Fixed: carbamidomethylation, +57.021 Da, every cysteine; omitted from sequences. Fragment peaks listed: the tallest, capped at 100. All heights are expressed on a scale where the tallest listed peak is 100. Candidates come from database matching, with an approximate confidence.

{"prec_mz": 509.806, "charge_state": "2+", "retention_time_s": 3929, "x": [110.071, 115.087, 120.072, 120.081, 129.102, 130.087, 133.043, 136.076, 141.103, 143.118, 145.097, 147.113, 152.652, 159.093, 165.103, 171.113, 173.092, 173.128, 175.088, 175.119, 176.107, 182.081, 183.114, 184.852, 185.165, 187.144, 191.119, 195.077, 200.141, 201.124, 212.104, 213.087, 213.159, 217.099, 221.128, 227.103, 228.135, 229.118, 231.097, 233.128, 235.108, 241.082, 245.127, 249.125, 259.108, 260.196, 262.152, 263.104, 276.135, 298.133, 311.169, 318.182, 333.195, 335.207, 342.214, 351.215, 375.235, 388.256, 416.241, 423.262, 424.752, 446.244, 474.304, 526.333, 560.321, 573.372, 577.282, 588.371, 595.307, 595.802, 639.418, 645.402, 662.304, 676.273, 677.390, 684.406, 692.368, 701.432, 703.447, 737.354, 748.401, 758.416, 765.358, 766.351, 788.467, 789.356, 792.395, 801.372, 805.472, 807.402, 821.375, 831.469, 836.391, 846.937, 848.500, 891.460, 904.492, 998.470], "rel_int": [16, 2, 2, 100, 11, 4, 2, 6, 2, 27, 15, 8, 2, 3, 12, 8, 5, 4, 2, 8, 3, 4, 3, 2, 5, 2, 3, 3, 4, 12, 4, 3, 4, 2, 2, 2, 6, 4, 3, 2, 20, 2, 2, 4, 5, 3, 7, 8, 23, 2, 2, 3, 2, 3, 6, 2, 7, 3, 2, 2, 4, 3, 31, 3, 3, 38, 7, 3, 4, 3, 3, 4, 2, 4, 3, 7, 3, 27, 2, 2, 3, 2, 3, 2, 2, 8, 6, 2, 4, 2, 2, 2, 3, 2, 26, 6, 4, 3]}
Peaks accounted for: 175.12 is y(1) +R, 262.15 is y(2) +S, 375.24 is y(3) +I, 474.30 is y(4) +V, 573.37 is y(5) +V, 701.43 is y(6) +Q, 351.22 is y(6)^2, 848.50 is y(7) +F, 424.75 is y(7)^2, 171.11 is b(2) +GI, 318.18 is b(3) +F, 446.24 is b(4) +Q, 245.13 is y(2)-NH3, 684.41 is y(6)-NH3, 342.21 is y(6)-H2O^2, 831.47 is y(7)-NH3, 416.24 is y(7)-NH3^2, 143.12 is a(2), 173.13 is int IS-CO, 183.11 is int IS-H2O, 185.17 is int VI-CO, 200.14 is int QV-CO, 201.12 is int IS, 213.16 is int VI, 228.14 is int QV, 276.14 is int FQ, 120.08 is imm. F
Peptide: GIFQVVISR 0.99
Mods: none
Calculated monoisotopic mass: 1017.5971 Da
Intensity explained: 57%
Source protein: Sideroflexin-3 (Sfxn3, Q91V61)
Cleavage: one end was not made by the enzyme
Stretches of unproven order: G1-I2

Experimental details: The sample comes from Mus musculus. Sample conditions: material: primary myoblasts; genotype: floxed control (Tnf flox); time: 2 days differentiation; extract: cytoplasmic protein fraction. Enzyme: trypsin. Instrument = Orbitrap Exploris 480; fragmentation = HCD.